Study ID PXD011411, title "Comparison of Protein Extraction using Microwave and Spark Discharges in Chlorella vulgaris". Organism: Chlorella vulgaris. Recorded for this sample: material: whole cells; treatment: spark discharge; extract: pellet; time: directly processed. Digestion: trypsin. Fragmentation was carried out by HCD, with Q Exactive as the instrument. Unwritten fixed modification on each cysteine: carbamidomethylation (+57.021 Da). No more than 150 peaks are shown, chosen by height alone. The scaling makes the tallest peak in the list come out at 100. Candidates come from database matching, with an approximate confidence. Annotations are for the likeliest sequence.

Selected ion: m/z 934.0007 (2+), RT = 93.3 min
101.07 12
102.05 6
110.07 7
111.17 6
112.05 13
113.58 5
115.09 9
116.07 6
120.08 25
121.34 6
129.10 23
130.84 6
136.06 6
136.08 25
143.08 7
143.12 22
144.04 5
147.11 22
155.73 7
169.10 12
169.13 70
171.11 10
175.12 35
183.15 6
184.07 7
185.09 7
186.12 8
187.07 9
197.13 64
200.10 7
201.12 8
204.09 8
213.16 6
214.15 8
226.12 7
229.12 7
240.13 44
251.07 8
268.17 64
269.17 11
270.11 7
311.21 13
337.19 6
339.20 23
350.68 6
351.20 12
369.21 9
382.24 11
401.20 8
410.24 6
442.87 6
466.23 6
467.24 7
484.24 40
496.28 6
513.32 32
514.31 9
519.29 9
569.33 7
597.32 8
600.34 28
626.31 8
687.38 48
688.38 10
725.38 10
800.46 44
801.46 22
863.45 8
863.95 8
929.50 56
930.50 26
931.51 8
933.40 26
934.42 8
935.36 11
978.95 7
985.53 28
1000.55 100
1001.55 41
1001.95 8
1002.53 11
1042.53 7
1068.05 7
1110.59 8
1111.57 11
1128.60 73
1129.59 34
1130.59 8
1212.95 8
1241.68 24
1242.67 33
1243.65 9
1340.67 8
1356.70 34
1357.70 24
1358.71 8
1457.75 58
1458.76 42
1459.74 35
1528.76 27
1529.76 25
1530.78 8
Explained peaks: y1 +R 175.12, y5 513.32, y6 +S 600.34, y7 +S 687.38, y8 +L 800.46, y9 +E 929.50, y10 +A 1000.55, y11 +Q 1128.60, y12 +L 1241.68, y13 +D 1356.70, y14 +T 1457.75, b2 +AA 143.08, b3 +P 240.13, b4 +V 339.20, b5 +A 410.24, b7 +TD 626.31, y5-NH3 496.28, y11-H2O 1110.59, y11-NH3 1111.57, a2 115.09, a4 311.21, a5 382.24, int(VA-CO) 143.12, int(AP) 169.10, int(PV-CO) 169.13, int(VA) 171.11, int(SP) 185.09, int(PV) 197.13, int(QA) 200.10, int(LS) 201.12, int(DL) 229.12, int(APV) 268.17, int(PVAT) 369.21, int(ATDL) 401.20, int(PVATD) 484.24, int(PVATDL) 597.32, imm(Q) 101.07, imm(E) 102.05, int(APV) isotope 269.17, y5 isotope 514.31, y7 isotope 688.38, y8 isotope 801.46, y9 isotope 930.50, y10 isotope 1001.55, y13 isotope 1357.70, y14 isotope 1458.76
Potential peptides:
  AAPVATDLQAELSSPAAVR | confident
Elemental formula: C80H135N23O28
Calculated monoisotopic mass: 1865.9847 Da
Precursor mass error: +1.2 ppm
Share of listed intensity explained: 65%
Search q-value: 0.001
Protein: Uncharacterized protein (D9Q98_003643, A0A9D4TUF2)
Location: 39-57
Taxon: Chlorella vulgaris
Observed mass: 1865.987 Da
Order not shown by the fragments: P15-V18